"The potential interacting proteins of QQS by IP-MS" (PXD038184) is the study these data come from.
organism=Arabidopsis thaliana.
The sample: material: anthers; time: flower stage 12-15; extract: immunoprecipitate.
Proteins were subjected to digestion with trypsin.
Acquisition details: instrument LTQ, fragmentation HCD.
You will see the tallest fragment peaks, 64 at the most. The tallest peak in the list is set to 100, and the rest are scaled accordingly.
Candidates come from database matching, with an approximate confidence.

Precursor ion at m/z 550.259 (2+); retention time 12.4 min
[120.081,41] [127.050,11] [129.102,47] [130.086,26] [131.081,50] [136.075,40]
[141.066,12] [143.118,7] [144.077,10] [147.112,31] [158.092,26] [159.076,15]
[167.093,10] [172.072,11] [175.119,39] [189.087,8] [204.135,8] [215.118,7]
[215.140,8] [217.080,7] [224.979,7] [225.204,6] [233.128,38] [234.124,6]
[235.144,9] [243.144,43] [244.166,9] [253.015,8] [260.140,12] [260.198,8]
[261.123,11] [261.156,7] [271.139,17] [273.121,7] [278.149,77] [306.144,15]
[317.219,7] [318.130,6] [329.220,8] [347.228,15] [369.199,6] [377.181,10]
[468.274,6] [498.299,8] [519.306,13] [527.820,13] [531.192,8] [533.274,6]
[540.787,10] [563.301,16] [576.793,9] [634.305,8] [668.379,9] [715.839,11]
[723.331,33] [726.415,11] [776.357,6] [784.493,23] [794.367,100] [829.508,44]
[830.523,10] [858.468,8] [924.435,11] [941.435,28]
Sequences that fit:
* [+57.0215]-TFAC[+57.0215]SETVK - 0.75
* anything else - 0.25
Measured neutral mass: 1098.503 Da
Assigned peaks:
[120.081,41] [Imm-F] [127.050,11] [unknown] [129.102,47] [y1-H2O] [130.086,26] [y1-NH3] [131.081,50] [a1] [136.075,40] [unknown]
[141.066,12] [unknown] [143.118,7] [unknown] [144.077,10] [unknown] [147.112,31] [y1] [158.092,26] [unknown] [159.076,15] [b1]
[167.093,10] [unknown] [172.072,11] [unknown] [175.119,39] [unknown] [189.087,8] [internal SE-CO] [204.135,8] [unknown] [215.118,7] [unknown]
[215.140,8] [unknown] [217.080,7] [internal SE] [224.979,7] [unknown] [225.204,6] [unknown] [233.128,38] [unknown] [234.124,6] [unknown]
[235.144,9] [unknown] [243.144,43] [unknown] [244.166,9] [unknown] [253.015,8] [unknown] [260.140,12] [unknown] [260.198,8] [unknown]
[261.123,11] [unknown] [261.156,7] [unknown] [271.139,17] [unknown] [273.121,7] [unknown] [278.149,77] [a2] [306.144,15] [b2]
[317.219,7] [unknown] [318.130,6] [internal SET] [329.220,8] [y3-H2O] [347.228,15] [y3] [369.199,6] [unknown] [377.181,10] [b3]
[468.274,6] [unknown] [498.299,8] [unknown] [519.306,13] [unknown] [527.820,13] [unknown] [531.192,8] [unknown] [533.274,6] [unknown]
[540.787,10] [unknown] [563.301,16] [y5] [576.793,9] [unknown] [634.305,8] [unknown] [668.379,9] [unknown] [715.839,11] [unknown]
[723.331,33] [y6] [726.415,11] [unknown] [776.357,6] [y7-H2O] [784.493,23] [unknown] [794.367,100] [y7] [829.508,44] [unknown]
[830.523,10] [unknown] [858.468,8] [unknown] [924.435,11] [unknown] [941.435,28] [y8]